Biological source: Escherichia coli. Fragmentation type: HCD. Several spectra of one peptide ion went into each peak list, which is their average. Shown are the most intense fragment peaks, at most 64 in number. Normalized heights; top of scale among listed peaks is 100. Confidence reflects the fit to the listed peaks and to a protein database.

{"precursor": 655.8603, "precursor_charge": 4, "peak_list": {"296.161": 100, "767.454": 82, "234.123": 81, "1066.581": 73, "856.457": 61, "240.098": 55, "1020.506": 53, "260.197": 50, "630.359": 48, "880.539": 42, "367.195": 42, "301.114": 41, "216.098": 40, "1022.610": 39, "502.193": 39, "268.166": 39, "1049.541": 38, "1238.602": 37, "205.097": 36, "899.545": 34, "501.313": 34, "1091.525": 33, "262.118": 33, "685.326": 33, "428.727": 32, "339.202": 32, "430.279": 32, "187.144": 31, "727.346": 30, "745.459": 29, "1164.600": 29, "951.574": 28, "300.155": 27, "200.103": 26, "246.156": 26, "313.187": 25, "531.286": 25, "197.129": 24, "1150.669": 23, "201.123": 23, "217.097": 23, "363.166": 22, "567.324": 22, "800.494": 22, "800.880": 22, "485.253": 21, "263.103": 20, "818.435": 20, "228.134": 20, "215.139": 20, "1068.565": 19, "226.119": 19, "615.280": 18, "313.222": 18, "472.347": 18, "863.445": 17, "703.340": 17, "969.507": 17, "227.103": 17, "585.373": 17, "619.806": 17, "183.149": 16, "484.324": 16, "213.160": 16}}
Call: AVGIEVTLLAQESDKPLPEEAALAR (0.90)
Mods: none
Formula: C115H194N30O39
Calculated mass: 2619.4119 Da
Intensity explained: 23%
Source protein: Bifunctional NAD(P)H-hydrate repair enzyme Nnr (nnr, P31806)
Organism: Escherichia coli
Fragment ions: 246.156 [y2]; 430.279 [y4]; 501.313 [y5]; 630.359 [y6]; 856.457 [y8]; 428.727 [y8^2]; 969.507 [y9]; 485.253 [y9^2]; 1066.581 [y10]; 228.134 [b3]; 1049.541 [y10-NH3]; 818.435 [y15-H2O^2]; 300.155 [int GIE]; 313.187 [int LAQ]